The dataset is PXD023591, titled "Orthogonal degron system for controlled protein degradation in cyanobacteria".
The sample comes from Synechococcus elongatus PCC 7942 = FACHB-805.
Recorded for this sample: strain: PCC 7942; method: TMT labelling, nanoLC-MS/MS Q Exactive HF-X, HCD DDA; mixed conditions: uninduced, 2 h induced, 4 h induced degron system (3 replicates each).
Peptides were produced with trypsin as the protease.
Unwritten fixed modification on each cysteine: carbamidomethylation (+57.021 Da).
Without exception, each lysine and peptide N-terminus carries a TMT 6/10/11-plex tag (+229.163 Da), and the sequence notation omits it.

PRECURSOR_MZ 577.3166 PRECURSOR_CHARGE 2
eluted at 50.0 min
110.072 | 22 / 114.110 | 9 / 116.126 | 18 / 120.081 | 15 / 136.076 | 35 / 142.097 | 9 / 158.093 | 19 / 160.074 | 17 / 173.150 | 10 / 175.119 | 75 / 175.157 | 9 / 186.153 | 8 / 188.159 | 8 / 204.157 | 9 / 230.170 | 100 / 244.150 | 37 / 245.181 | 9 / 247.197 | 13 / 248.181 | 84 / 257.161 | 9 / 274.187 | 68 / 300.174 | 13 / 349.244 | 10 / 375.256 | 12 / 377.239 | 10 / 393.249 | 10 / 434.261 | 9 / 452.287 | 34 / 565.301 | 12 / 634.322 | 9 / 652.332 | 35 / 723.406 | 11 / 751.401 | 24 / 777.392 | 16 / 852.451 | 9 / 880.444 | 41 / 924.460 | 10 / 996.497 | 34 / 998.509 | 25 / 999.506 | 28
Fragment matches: 175.119 y1 +R, 274.187 y2 +V, 777.392 y7, 377.239 b1 +F, 434.261 b2 +G, 565.301 b3 +M, 652.332 b4 +S, 751.401 b5 +V, 880.444 b6 +E, 158.093 y1-NH3, 257.161 y2-NH3, 634.322 b4-H2O, 349.244 a1, 723.406 a5, 852.451 a6, 120.081 F immonium, 230.170 whole tag
Top hit: FGMSVEVR, high
PTMs: only the fixed ones; Formula: C48[13C]4H85N12[15N]O14S; Monoisotopic mass: 1152.6164 Da; Explained intensity: 50%; Backbone bonds with an ion: 7 of 7; Source protein: Mg-protoporphyrin IX chelatase (Synpcc7942_0583, Q31QQ4); Location: 209-216; Order not fixed by the main ion series: none